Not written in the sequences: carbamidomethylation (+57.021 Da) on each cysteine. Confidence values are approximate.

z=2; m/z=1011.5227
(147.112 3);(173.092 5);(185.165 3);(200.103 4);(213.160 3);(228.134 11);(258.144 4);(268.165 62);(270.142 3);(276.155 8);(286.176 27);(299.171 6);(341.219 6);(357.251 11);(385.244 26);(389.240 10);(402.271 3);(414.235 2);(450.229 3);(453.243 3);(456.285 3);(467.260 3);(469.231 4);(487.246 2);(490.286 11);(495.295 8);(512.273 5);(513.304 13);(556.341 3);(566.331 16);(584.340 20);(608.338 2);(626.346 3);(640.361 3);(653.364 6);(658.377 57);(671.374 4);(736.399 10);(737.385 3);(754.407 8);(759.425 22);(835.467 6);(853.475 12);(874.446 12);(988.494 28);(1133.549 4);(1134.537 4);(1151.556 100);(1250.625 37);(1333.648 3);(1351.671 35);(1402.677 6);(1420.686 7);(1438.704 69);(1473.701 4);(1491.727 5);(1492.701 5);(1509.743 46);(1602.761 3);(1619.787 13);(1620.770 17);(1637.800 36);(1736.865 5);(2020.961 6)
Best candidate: ATIVQASTVYNDTPATLEK, secure
Formula: C88H144N22O32
Bond coverage: 16 of 18
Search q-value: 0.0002
Marked peaks: 147.112 is y1, 173.092 is b2, 185.165 is internal IV-CO, 200.103 is internal QA, 213.160 is internal IV, 228.134 is internal VQ, 258.144 is y2-H2O, 268.165 is b3-H2O, 270.142 is internal TPA, 276.155 is y2, 286.176 is b3, 299.171 is internal VQA, 341.219 is internal IVQ, 357.251 is a4, 385.244 is b4, 389.240 is y3, 490.286 is y4, 495.295 is b5-H2O, 512.273 is internal PATLE, 513.304 is b5, 556.341 is a6, 566.331 is b6-H2O, 584.340 is b6, 640.361 is y6-H2O, 653.364 is b7-H2O, 658.377 is y6, 671.374 is b7, 754.407 is b8-H2O, 759.425 is y7, 853.475 is b9-H2O, 874.446 is y8, 988.494 is y9, 1133.549 is y10-H2O, 1134.537 is y10-NH3, 1151.556 is y10, 1250.625 is y11, 1351.671 is y12, 1420.686 is y13-H2O, 1438.704 is y13, 1491.727 is y14-H2O, 1509.743 is y14, 1619.787 is y15-H2O, 1620.770 is y15-NH3, 1637.800 is y15, 1736.865 is y16

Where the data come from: Sample source (organism): Arabidopsis thaliana. Sample details: strain: Col-0; material: root; treatment: biotin 150 µM, 1 h; extract: streptavidin pull-down of biotinylated proteins. Protease used: trypsin. Source instrument: Q Exactive HF. Charge deconvolution was applied to those fragments whose charge was readable.